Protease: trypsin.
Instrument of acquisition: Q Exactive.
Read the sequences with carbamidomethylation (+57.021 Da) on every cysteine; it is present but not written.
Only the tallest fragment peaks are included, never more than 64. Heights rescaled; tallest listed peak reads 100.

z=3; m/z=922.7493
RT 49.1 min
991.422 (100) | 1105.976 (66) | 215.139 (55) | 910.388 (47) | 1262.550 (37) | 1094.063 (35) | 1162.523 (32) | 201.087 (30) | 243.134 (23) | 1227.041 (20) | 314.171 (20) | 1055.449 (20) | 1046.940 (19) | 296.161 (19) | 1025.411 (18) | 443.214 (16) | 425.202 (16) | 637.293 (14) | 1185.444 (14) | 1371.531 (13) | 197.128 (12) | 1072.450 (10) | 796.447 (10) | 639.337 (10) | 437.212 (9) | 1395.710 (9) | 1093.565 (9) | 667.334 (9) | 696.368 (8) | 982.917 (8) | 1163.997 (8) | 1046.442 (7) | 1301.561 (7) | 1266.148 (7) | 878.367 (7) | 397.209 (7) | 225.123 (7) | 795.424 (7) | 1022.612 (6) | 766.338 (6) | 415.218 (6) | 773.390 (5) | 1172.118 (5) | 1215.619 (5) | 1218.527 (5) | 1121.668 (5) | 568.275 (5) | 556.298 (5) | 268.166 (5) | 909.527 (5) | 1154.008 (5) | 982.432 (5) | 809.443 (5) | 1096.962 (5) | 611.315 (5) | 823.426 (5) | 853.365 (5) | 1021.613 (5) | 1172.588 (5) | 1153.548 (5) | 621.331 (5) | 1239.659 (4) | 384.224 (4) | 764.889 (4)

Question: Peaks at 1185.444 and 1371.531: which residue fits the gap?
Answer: Gap 186.087: tryptophan (W), residue mass 186.079.

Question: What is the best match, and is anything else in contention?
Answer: EIAELTQPERVEWCDGSEAEFDR
ID confidence: confident

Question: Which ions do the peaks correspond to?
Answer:
201.087,internal AE
215.139,a2
225.123,b2-18
243.134,b2
296.161,b3-18
314.171,b3
415.218,a4
425.202,b4-18
437.212,y3
443.214,b4
556.298,b5
611.315,internal PERVE
637.293,y5
639.337,b6-18
766.338,y6
853.365,y7
878.367,y14^2
910.388,y8
982.917,y16-17^2
991.422,y16^2
1025.411,y9
1046.442,y17-18^2
1046.940,y17-17^2
1055.449,y17^2
1096.962,y18-18^2
1105.976,y18^2
1154.008,y19-17^2
1162.523,y19^2
1185.444,y10
1218.527,y20-17^2
1227.041,y20^2
1262.550,y21^2
1371.531,y11
1395.710,b12

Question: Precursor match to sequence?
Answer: Expected m/z 922.7486; deviation +0.8 ppm.

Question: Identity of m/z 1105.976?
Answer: The ion y18^2 gives the peak at m/z 1105.976; it corresponds to the last 18 residues (TQPERVEWCDGSEAEFDR), charge 2+.